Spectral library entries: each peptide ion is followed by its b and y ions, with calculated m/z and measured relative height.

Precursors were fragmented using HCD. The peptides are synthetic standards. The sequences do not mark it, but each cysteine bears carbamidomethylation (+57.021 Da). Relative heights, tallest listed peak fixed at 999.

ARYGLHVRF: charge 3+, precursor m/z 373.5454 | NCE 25
166.086   30 y1+
228.146   30 b2+
279.661   749 y4++
322.187   130 y2+
349.690   250 b6++
364.714   20 y6++
391.209   10 b3+
399.224   10 b7++
421.256   999 y3+
446.245   120 y7++
448.230   480 b4+
477.275   20 b8++
524.296   20 y8++
558.315   480 y4+
561.314   759 b5+
671.399   20 y5+
698.373   30 b6+
891.484   10 y7+

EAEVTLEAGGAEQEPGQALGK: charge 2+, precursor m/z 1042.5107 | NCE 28
147.113   30 y1+
201.087   50 b2+
204.134   220 y2+
317.218   170 y3+
330.130   250 b3+
388.255   190 y4+
429.198   70 b4+
530.246   90 b5+
573.336   30 y6+
643.330   80 b6+
670.388   999 y7+
772.372   80 b7+
799.431   130 y8+
843.409   80 b8+
927.489   80 y9+
957.452   30 b10+
1056.532   130 y10+
1127.569   110 y11+
1184.591   170 y12+
1241.612   460 y13+
1312.649   330 y14+
1441.692   200 y15+
1554.776   150 y16+
1655.823   100 y17+

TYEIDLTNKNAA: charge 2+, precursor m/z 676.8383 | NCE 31
161.092   90 y2+
265.118   999 b2+
275.135   20 y3+
394.161   749 b3+
403.230   160 y4+
507.245   60 b4+
517.273   150 y5+
596.796   20 b10++
618.321   250 y6+
622.272   90 b5+
632.314   20 b11++
731.405   150 y7+
735.356   30 b6+
836.404   20 b7+
846.432   320 y8+
950.447   10 b8+
959.516   240 y9+
1078.542   30 b9+
1088.558   250 y10+
1192.584   60 b10+

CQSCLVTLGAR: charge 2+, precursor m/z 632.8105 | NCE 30
175.119   120 y1+
246.156   10 y2+
289.096   370 b2+
303.178   180 y3+
376.129   150 b3+
416.262   100 y4+
517.309   460 y5+
536.159   40 b4+
616.378   410 y6+
649.243   40 b5+
729.462   290 y7+
889.492   340 y8+
976.524   999 y9+
1104.583   50 y10+

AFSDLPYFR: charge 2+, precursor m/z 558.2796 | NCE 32
175.119   80 y1+
219.113   280 b2+
291.655   60 y4++
306.145   40 b3+
322.187   30 y2+
348.197   10 y5++
421.172   60 b4+
485.251   50 y3+
534.256   10 b5+
582.303   999 y4+
695.388   629 y5+
810.414   220 y6+
897.446   899 y7+
1044.515   20 y8+

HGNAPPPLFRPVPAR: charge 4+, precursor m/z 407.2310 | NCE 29
175.119   110 y1+
195.088   40 b2+
239.114   40 b5++
309.131   130 b3+
343.209   30 y3+
380.168   819 b4+
383.901   20 y10+++
421.753   40 y7++
477.220   80 b5+
478.295   80 y8++
526.822   999 y9++
539.330   100 y5+
575.348   460 y10++

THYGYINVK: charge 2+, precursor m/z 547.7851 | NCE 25
147.113   80 y1+
239.114   999 b2+
246.181   40 y2+
360.224   60 y3+
402.177   230 b3+
425.198   20 b7++
459.199   20 b4+
473.308   30 y4+
497.261   370 y8++
622.262   30 b5+
636.372   20 y5+
693.393   260 y6+
735.346   30 b6+
849.389   60 b7+
856.456   739 y7+
948.457   50 b8+

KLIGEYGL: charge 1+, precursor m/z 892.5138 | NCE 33
132.102   30 y1+
189.123   110 y2+
242.186   220 b2+
352.187   589 y3+
355.270   869 b3+
412.292   280 b4+
481.229   50 y4+
538.251   100 y5+
541.334   999 b5+
651.335   430 y6+
704.398   909 b6+
761.419   300 b7+
764.419   110 y7+

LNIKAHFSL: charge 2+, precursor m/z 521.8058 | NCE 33
110.071   50 immonium H
132.102   130 y1+
219.134   410 y2+
228.134   999 b2+
339.208   170 b6++
341.218   80 b3+
351.700   20 y6++
366.202   100 y3+
408.242   100 y7++
412.742   100 b7++
456.259   330 b8++
465.264   380 y8++
469.313   20 b4+
503.261   230 y4+
540.350   100 b5+
574.298   220 y5+
677.409   549 b6+
702.393   539 y6+
815.477   400 y7+
824.478   100 b7+
911.510   60 b8+
929.520   210 y8+

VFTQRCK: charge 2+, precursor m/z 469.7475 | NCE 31
147.113   539 y1+
247.144   280 b2+
346.679   270 y5++
348.192   60 b3+
420.213   999 y6++
463.245   70 y3+
591.303   150 y4+
692.351   849 y5+
839.419   180 y6+

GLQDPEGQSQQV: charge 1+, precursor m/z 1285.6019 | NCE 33
246.145   190 y2+
299.171   120 b3+
374.203   100 y3+
414.198   220 b4+
640.294   170 b6+
646.315   80 y6+
697.315   190 b7+
825.374   430 b8+
872.411   999 y8+
912.406   240 b9+
1040.464   190 b10+